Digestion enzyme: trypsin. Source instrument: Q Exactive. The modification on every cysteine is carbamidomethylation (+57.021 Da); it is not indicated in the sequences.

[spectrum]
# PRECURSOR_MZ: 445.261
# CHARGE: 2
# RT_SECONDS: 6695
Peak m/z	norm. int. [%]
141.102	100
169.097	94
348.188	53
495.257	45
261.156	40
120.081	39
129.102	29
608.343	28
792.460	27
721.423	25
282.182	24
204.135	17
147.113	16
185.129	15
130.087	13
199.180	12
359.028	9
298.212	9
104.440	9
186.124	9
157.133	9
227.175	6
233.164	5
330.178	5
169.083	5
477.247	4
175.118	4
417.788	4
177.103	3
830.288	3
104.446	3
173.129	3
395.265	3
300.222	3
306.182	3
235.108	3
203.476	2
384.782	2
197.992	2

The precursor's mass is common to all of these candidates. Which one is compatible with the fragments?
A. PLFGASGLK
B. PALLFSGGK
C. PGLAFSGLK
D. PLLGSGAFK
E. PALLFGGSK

PALLFSGGK (B). The matched b and y ions number 2 for A, 11 for B, 2 for C, 2 for D and 9 for E.

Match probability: 99%
Assigned peaks:
141.102: a2
169.097: b2
348.188: y4
495.257: y5
261.156: y3
120.081: imm F
129.102: y1-H2O
608.343: y6
792.460: y8
721.423: y7
282.182: b3
204.135: y2
147.113: y1
185.129: internal AL
130.087: y1-NH3
199.180: internal LL-CO
298.212: internal ALL
186.124: y2-H2O
157.133: internal AL-CO
227.175: internal LL
330.178: y4-H2O
477.247: y5-H2O
395.265: b4
235.108: internal FS